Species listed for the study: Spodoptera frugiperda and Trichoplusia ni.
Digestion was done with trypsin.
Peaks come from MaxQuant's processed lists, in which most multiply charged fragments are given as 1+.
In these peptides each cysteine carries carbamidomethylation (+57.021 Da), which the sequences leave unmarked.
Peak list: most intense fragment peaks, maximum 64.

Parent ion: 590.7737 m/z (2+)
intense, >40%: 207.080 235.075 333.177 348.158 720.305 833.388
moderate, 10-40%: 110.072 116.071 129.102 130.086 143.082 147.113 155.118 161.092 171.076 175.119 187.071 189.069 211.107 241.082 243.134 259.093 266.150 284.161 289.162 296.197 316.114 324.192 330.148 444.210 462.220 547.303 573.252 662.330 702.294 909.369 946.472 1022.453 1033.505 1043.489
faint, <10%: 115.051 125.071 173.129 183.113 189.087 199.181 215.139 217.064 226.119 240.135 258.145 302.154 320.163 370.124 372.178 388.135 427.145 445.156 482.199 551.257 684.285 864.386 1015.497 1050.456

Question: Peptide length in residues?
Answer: 10 amino acid residues.

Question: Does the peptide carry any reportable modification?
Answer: Yes. Present: oxidation on M1.

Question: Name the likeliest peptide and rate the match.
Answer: M[+15.9949]SLIEEEGEK - confident, 99%

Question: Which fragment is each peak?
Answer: 129.102 = y1-H2O+ | 130.086 = y1-NH3+ | 147.113 = y1+ | 171.076 = b2-CH4SO+ | 187.071 = int. EG | 207.080 = a2+ | 215.139 = int. IE-CO | 217.064 = b2-H2O+ | 235.075 = b2+ | 241.082 = int. EE-H2O | 243.134 = int. IE | 258.145 = y2-H2O+ | 259.093 = int. EE | 284.161 = b3-CH4SO+ | 316.114 = int. EEG | 320.163 = a3+ | 330.148 = b3-H2O+ | 333.177 = y3+ | 348.158 = b3+ | 370.124 = int. EEE-H2O | 372.178 = int. IEE | 388.135 = int. EEE | 444.210 = y4-H2O+ | 445.156 = int. EEEG | 462.220 = y4+ | 573.252 = y5-H2O+ | 702.294 = y6-H2O+ | 720.305 = y6+ | 833.388 = y7+ | 946.472 = y8+ | 1015.497 = y9-H2O+ | 1033.505 = y9+

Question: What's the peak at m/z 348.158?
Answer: You are looking at b3+ at m/z 348.158, which corresponds to the first 3 residues (MSL), charge 1+.

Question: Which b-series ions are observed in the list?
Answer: b2 and b3.

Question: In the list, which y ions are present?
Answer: y1, y3, y4, y6, y7, y8 and y9.

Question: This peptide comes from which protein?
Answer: Alpha-1,4 glucan phosphorylase (LOC118265182, A0A9R0EH32, Spodoptera frugiperda), residues 428 to 437 (shared; other genes: 2).